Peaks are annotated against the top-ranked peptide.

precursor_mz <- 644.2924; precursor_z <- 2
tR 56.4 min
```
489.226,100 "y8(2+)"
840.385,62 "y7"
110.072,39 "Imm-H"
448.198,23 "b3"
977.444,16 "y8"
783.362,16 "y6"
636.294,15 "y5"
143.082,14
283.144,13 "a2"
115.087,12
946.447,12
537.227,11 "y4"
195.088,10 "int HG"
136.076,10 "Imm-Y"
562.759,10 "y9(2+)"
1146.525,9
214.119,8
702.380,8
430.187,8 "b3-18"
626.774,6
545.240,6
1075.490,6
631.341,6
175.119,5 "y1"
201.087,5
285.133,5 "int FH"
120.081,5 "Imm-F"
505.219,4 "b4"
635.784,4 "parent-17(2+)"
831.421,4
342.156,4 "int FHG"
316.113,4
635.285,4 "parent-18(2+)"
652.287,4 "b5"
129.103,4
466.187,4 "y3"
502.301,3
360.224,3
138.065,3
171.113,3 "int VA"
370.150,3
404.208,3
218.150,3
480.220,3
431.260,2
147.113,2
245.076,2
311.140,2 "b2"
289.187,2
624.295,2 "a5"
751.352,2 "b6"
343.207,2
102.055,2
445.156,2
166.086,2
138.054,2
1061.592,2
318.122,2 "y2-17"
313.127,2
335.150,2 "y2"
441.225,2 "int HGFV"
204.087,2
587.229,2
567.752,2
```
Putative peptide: YFHGFVAMC[+57.0215]R (99%)
Molecular formula: C59H82N16O13S2; Mass error: +1.1 ppm; Share of listed intensity explained: 72%; Backbone bonds with an ion: 9 of 9; Protein match: Chromodomain-helicase-DNA-binding protein 8 (CHD8, Q9HCK8); Protein positions: 1846-1855

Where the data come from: Biological source: Homo sapiens. Protein digestion was performed with trypsin. The peptide ions were fragmented by HCD.